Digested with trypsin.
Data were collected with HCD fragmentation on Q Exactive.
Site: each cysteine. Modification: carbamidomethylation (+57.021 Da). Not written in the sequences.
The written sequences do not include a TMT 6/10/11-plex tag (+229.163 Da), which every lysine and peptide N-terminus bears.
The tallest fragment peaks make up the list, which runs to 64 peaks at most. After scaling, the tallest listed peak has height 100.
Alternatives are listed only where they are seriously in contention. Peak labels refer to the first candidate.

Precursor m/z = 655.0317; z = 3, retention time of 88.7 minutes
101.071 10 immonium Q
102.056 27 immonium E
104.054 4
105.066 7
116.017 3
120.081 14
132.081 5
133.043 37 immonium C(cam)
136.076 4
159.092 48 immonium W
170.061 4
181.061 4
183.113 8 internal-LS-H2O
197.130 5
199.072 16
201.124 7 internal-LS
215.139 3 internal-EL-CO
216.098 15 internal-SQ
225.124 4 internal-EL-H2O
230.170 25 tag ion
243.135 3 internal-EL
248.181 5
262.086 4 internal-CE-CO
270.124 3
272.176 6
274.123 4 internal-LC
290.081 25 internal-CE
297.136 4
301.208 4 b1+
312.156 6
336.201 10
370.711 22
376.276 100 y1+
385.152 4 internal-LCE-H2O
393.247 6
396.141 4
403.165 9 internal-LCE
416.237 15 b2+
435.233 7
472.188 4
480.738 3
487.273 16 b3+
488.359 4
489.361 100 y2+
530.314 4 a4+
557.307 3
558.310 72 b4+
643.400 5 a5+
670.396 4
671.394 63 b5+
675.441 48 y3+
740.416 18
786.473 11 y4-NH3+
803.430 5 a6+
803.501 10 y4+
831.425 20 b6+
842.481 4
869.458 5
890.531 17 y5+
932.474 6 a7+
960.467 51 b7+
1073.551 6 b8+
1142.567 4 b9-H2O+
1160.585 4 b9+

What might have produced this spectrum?
1. ADAALCELSQWIK, 0.99

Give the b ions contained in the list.
b1, b2, b3, b4, b5, b6, b7, b8 and b9.

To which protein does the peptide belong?
Prostaglandin reductase 2 (PTGR2, A0A669B999), residues 297 to 309.

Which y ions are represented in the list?
y1, y2, y3, y4 and y5.